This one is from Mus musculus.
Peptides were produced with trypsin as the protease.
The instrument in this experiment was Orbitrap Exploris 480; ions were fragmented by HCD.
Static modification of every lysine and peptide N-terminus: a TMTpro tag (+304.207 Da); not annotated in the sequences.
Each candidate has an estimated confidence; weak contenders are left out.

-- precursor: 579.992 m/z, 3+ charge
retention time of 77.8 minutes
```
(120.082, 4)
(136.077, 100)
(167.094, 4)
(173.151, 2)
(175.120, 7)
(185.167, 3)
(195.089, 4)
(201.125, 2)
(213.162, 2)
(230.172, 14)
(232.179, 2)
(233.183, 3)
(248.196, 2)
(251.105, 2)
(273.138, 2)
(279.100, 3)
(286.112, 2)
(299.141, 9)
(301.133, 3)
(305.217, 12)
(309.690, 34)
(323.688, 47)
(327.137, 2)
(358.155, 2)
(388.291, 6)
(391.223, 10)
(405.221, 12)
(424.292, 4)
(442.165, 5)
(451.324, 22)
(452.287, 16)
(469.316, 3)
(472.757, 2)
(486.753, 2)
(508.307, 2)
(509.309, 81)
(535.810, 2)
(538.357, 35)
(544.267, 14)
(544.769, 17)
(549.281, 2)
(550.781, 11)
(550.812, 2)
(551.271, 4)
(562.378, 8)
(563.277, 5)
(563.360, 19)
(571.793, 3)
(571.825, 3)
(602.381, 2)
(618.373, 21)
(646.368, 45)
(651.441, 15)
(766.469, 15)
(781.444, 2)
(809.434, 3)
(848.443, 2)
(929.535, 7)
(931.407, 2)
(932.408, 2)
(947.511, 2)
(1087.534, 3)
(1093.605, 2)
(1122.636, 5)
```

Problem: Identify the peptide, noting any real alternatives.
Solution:
1. FGHYYDLSK: 99%

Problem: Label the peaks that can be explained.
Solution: 120.082: F immonium, 136.077: Y immonium, 167.094: GH-CO internal, 195.089: GH internal, 201.125: LS internal, 251.105: YD-CO internal, 273.138: HY-CO internal, 279.100: YD internal, 299.141: YY-CO internal, 301.133: HY internal, 305.217: tag ion, 323.688: b3++, 327.137: YY internal, 358.155: GHY internal, 405.221: b4++, 424.292: a1+, 442.165: YYD internal, 451.324: y1+, 452.287: b1+, 486.753: b5++, 509.309: b2+, 538.357: y2+, 544.267: b6++, 544.769: b6++ isotope, 618.373: a3+, 646.368: b3+, 651.441: y3+, 766.469: y4+, 781.444: a4+, 809.434: b4+, 929.535: y5+, 1087.534: b6+

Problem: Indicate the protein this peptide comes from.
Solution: Elongator complex protein 4 (Elp4, Q9ER73), residues 178 to 186.

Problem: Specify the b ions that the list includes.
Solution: b1, b2, b3, b4, b5 and b6.

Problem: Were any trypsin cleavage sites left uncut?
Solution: No.

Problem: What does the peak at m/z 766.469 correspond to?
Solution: The peak at m/z 766.469 belongs to y4+, i.e. the last 4 residues (DLSK), charge 1+.